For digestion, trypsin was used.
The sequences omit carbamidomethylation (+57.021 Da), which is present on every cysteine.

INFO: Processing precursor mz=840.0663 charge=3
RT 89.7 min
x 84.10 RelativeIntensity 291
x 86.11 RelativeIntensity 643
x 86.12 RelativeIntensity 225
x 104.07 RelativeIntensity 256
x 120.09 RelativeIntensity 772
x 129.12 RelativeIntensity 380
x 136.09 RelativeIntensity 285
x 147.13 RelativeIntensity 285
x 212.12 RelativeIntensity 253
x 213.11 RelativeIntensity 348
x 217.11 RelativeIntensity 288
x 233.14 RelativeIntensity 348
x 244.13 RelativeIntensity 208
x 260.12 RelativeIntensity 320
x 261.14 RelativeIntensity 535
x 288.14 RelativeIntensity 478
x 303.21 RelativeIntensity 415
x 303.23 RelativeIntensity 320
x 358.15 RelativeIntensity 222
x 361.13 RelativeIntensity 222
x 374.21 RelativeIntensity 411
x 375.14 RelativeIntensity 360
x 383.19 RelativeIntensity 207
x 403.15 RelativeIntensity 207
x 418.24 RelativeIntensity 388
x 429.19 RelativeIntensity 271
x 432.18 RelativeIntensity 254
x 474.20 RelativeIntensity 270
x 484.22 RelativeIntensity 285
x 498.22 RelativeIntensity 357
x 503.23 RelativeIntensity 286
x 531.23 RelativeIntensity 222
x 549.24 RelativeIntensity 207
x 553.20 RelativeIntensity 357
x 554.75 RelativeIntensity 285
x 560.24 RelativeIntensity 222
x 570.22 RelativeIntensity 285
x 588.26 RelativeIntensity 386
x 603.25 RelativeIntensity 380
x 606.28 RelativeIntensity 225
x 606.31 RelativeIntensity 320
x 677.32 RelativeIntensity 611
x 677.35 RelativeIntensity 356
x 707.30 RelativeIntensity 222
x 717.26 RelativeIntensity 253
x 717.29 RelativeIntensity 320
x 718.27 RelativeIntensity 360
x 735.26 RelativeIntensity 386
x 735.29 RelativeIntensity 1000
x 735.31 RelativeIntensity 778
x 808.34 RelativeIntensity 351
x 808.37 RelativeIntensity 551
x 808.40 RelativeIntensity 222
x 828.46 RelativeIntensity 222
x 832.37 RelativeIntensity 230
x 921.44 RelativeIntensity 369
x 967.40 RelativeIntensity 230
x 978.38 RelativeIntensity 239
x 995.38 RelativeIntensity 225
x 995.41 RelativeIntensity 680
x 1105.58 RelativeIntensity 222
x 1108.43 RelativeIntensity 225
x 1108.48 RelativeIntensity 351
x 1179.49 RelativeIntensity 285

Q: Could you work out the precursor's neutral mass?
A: The expression (m/z − 1.00728) × 3 evaluates to 2517.177 Da.

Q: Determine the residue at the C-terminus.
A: Lysine, written K.

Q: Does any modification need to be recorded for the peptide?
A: No, none to report.

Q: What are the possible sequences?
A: FPDSSSNPYLAFSAILMAGMDGVK 98%

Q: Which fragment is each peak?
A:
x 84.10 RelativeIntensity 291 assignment unassigned
x 86.11 RelativeIntensity 643 assignment unassigned
x 86.12 RelativeIntensity 225 assignment unassigned
x 104.07 RelativeIntensity 256 assignment unassigned
x 120.09 RelativeIntensity 772 assignment unassigned
x 129.12 RelativeIntensity 380 assignment unassigned
x 136.09 RelativeIntensity 285 assignment unassigned
x 147.13 RelativeIntensity 285 assignment unassigned
x 212.12 RelativeIntensity 253 assignment unassigned
x 213.11 RelativeIntensity 348 assignment unassigned
x 217.11 RelativeIntensity 288 assignment unassigned
x 233.14 RelativeIntensity 348 assignment unassigned
x 244.13 RelativeIntensity 208 assignment unassigned
x 260.12 RelativeIntensity 320 assignment unassigned
x 261.14 RelativeIntensity 535 assignment unassigned
x 288.14 RelativeIntensity 478 assignment unassigned
x 303.21 RelativeIntensity 415 assignment y3
x 303.23 RelativeIntensity 320 assignment unassigned
x 358.15 RelativeIntensity 222 assignment unassigned
x 361.13 RelativeIntensity 222 assignment unassigned
x 374.21 RelativeIntensity 411 assignment unassigned
x 375.14 RelativeIntensity 360 assignment int AGMD
x 383.19 RelativeIntensity 207 assignment unassigned
x 403.15 RelativeIntensity 207 assignment unassigned
x 418.24 RelativeIntensity 388 assignment y4
x 429.19 RelativeIntensity 271 assignment b4-18
x 432.18 RelativeIntensity 254 assignment unassigned
x 474.20 RelativeIntensity 270 assignment unassigned
x 484.22 RelativeIntensity 285 assignment unassigned
x 498.22 RelativeIntensity 357 assignment unassigned
x 503.23 RelativeIntensity 286 assignment unassigned
x 531.23 RelativeIntensity 222 assignment unassigned
x 549.24 RelativeIntensity 207 assignment unassigned
x 553.20 RelativeIntensity 357 assignment unassigned
x 554.75 RelativeIntensity 285 assignment unassigned
x 560.24 RelativeIntensity 222 assignment unassigned
x 570.22 RelativeIntensity 285 assignment unassigned
x 588.26 RelativeIntensity 386 assignment unassigned
x 603.25 RelativeIntensity 380 assignment b6-18
x 606.28 RelativeIntensity 225 assignment y6
x 606.31 RelativeIntensity 320 assignment unassigned
x 677.32 RelativeIntensity 611 assignment y7
x 677.35 RelativeIntensity 356 assignment unassigned
x 707.30 RelativeIntensity 222 assignment a7
x 717.26 RelativeIntensity 253 assignment unassigned
x 717.29 RelativeIntensity 320 assignment b7-18
x 718.27 RelativeIntensity 360 assignment b7-17
x 735.26 RelativeIntensity 386 assignment unassigned
x 735.29 RelativeIntensity 1000 assignment b7
x 735.31 RelativeIntensity 778 assignment unassigned
x 808.34 RelativeIntensity 351 assignment unassigned
x 808.37 RelativeIntensity 551 assignment y8
x 808.40 RelativeIntensity 222 assignment unassigned
x 828.46 RelativeIntensity 222 assignment unassigned
x 832.37 RelativeIntensity 230 assignment b8
x 921.44 RelativeIntensity 369 assignment y9
x 967.40 RelativeIntensity 230 assignment a9
x 978.38 RelativeIntensity 239 assignment b9-17
x 995.38 RelativeIntensity 225 assignment unassigned
x 995.41 RelativeIntensity 680 assignment b9
x 1105.58 RelativeIntensity 222 assignment y11
x 1108.43 RelativeIntensity 225 assignment unassigned
x 1108.48 RelativeIntensity 351 assignment b10
x 1179.49 RelativeIntensity 285 assignment b11

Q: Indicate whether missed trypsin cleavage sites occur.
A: No, none.

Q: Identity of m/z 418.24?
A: m/z 418.24 corresponds to y4, i.e. the last 4 residues (DGVK), charge 1+.